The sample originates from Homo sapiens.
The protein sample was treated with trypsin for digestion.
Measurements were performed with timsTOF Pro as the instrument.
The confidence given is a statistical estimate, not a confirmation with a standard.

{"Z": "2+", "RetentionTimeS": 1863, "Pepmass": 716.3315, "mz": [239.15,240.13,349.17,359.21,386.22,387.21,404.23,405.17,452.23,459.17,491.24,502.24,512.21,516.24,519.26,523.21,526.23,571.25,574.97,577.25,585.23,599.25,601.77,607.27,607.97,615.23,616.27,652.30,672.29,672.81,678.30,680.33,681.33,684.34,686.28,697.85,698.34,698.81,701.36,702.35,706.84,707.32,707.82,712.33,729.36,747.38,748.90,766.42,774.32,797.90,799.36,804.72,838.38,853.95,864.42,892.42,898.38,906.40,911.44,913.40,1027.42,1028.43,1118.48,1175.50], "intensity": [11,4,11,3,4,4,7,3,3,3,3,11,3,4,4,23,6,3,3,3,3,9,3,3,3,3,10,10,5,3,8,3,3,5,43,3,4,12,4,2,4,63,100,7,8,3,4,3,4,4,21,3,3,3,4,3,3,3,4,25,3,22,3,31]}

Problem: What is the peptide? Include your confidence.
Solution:
1. QKFDNLYC[Propionamide]C[Propionamide]R (prob. 99%)

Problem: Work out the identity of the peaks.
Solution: y2 349.17, y3 523.21, y4 686.28, y5 799.36, y6 913.40, y7 1028.43, y8 1175.50, y9++ 652.30, b3 404.23, b4 519.26, b2-H2O 239.15, b2-NH3 240.13, b3-H2O 386.22, b3-NH3 387.21, b4-NH3 502.24, b5-NH3 616.27, b6-NH3 729.36, b7-NH3 892.42, p-H2O++ 707.32, p-NH3++ 707.82

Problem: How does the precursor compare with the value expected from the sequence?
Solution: Using the theoretical m/z of 716.3290, one obtains an error of +3.5 ppm.

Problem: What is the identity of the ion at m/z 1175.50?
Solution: m/z: 1175.50 | Ion: y8 | Description: the last 8 residues (FDNLYCCR), charge 1+